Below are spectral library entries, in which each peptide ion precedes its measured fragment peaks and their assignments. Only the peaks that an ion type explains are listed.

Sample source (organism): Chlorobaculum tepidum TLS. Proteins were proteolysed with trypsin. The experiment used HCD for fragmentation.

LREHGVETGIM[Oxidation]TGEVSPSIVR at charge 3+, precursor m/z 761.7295
[270.11,233] = int ETG-H2O
[286.14,411] = int GVE
[288.12,216] = int ETG
[297.16,236] = b5^2
[481.25,420] = b9-H2O^2
[490.25,827] = b9^2
[546.79,385] = b10^2
[571.36,482] = y5
[658.39,900] = y6
[692.39,329] = b6
[757.46,873] = y7
[821.43,340] = b7
[886.50,592] = y8
[943.52,999] = y9
[979.49,742] = b9
[1044.57,943] = y10
[1064.58,766] = a10
[1092.57,454] = b10
[1127.60,508] = y11-CH4SO
Match probability: 99%